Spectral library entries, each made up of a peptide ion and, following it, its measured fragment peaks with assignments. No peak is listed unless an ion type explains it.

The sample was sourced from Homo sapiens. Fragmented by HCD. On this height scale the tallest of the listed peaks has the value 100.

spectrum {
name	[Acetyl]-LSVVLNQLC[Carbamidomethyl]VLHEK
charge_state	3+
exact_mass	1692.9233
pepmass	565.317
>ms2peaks
110.071	12 = imm(H)
128.107	100 = a1
129.102	21 = y1-H2O
147.113	13 = y1
159.113	20 = SV-CO internal
171.149	20 = VV-CO internal
185.164	12 = VL-CO internal
187.107	17 = SV internal
199.144	16 = VV internal
207.112	13 = y3^2
213.160	10 = VL internal
215.138	24 = a2
225.123	38 = b2-H2O
228.134	11 = LN internal
243.108	16 = NQ internal
243.133	30 = b2
251.150	9 = LH internal
258.144	10 = y2-H2O
267.108	24 = HE internal
286.176	11 = SVV internal
324.191	62 = b3-H2O
342.202	38 = b3
356.193	9 = LNQ internal
413.213	45 = y3
441.270	40 = b4
510.248	15 = C[Carbamidomethyl]VLH internal
526.296	27 = y4
554.356	11 = b5
625.366	19 = y5
785.396	66 = y6
898.479	39 = y7
1009.506	14 = y8-NH3
1026.543	13 = y8
1140.580	18 = y9
1253.660	19 = y10
}
Probability: 0.99

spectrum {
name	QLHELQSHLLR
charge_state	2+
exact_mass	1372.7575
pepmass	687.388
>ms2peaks
110.072	75 = imm(H)
175.119	57 = y1
251.150	24 = LH internal
267.108	25 = HE internal
288.203	20 = y2
362.182	33 = b3-NH3
401.288	35 = y3
491.225	21 = b4-NH3
538.351	25 = y4
566.817	100 = y9^2
604.315	21 = b5-NH3
623.357	26 = y10^2
623.859	29 = y10^2 isotope
625.378	68 = y5
678.383	28 = precursor-H2O^2
678.878	48 = precursor-NH3^2
753.440	64 = y6
866.521	88 = y7
995.567	98 = y8
1132.628	54 = y9
}
Probability: 0.99

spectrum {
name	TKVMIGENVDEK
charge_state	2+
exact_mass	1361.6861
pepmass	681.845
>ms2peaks
104.054	4 = imm(M)
129.102	9 = y1-H2O
130.086	6 = y1-NH3
147.113	13 = y1
203.121	82 = VM-CO internal
217.137	7 = MI-CO internal
230.151	18 = b2
231.116	66 = VM internal
245.132	4 = MI internal
258.146	2 = y2-H2O
276.156	10 = y2
344.201	4 = VMI internal
391.182	9 = y3
400.183	4 = GENV internal
452.225	16 = y8^2
490.250	2 = y4
517.744	6 = y9^2
604.295	9 = y5
733.339	8 = y6
790.358	79 = y7
903.443	100 = y8
1034.486	13 = y9
1133.554	29 = y10
}
Probability: 0.90

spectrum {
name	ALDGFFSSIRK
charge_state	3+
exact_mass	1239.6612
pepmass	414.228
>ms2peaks
120.081	100 = imm(F)
129.102	7 = y1-H2O
130.086	6 = y1-NH3
147.113	8 = y1
157.134	52 = a2
173.056	3 = DG internal
177.101	5 = GF-CO internal
185.129	9 = b2
201.124	3 = SI internal
205.097	3 = GF internal
229.119	3 = LD internal
303.213	3 = y2
320.125	15 = DGF internal
369.219	8 = y6^2
416.297	3 = y3
442.753	4 = y7^2
471.263	10 = y8^2
503.332	11 = y4
519.769	2 = y9-H2O^2
528.777	13 = y9^2
573.338	3 = y5-NH3
585.322	3 = y10^2
590.363	38 = y5
720.405	3 = y6-NH3
737.431	38 = y6
}
Probability: 0.99